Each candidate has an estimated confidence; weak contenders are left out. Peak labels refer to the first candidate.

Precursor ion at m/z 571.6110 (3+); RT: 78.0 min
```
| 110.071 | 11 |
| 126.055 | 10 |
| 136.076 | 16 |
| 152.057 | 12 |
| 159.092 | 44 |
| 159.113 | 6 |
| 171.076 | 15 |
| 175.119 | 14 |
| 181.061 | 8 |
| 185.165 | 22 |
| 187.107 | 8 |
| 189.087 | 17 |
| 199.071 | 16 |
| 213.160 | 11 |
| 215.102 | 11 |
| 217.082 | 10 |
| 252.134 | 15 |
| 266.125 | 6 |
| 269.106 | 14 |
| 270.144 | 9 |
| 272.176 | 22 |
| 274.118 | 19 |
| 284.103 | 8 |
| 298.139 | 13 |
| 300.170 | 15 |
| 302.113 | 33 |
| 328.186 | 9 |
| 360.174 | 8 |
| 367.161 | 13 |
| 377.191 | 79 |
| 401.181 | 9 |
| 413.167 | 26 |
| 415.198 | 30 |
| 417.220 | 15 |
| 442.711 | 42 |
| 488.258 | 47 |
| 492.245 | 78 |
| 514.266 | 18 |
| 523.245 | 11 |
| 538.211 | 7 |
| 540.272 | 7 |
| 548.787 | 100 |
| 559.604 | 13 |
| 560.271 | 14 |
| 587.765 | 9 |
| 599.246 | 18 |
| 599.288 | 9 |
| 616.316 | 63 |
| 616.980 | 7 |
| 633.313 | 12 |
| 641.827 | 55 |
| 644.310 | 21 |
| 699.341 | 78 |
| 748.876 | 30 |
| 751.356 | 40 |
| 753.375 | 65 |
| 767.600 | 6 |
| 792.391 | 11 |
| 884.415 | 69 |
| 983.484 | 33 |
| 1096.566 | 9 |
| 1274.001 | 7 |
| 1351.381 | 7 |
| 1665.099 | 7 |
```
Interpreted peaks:
175.119,y1
417.220,y3
488.258,y4
616.316,y5
753.375,y6
377.191,y6^2+
884.415,y7
442.711,y7^2+
983.484,y8
492.245,y8^2+
1096.566,y9
548.787,y9^2+
641.827,y10^2+
699.341,y11^2+
748.876,y12^2+
792.391,y13^2+
217.082,b2
599.288,y5-NH3
540.272,y9-NH3^2+
633.313,y10-NH3^2+
199.071,b2-H2O
298.139,b3-H2O
413.167,b4-H2O
599.246,b5-H2O
189.087,a2
159.113,SV-CO internal
185.165,LV-CO internal
187.107,SV internal
213.160,LV internal
215.102,VD internal
266.125,HQ internal
269.106,MH internal
272.176,WL-CO internal
274.118,DW-CO internal
300.170,WL internal
302.113,DW internal
401.181,VDW internal
415.198,DWL internal
514.266,VDWL internal
110.071,immonium H
159.092,immonium W
Peptide call: ESVDWLVMHQANQR
How sure: firm
Modified residues: none
Protein: beta-ketoacyl-[acyl-carrier-protein] synthase III (CHLRE_04g216950v5, A0A2K3DTB8)
Species: Chlamydomonas reinhardtii
Precursor neutral mass: 1711.811 Da
Order taken from the database: N12-Q13

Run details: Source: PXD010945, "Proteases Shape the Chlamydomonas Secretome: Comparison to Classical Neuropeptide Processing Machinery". The sample comes from Chlamydomonas reinhardtii. Sample details: material: soluble secretome of mating gametes; extract: SDS-PAGE gel slice, tryptic digest. The enzyme used for digestion was trypsin. Note that the instrument was Orbitrap Fusion.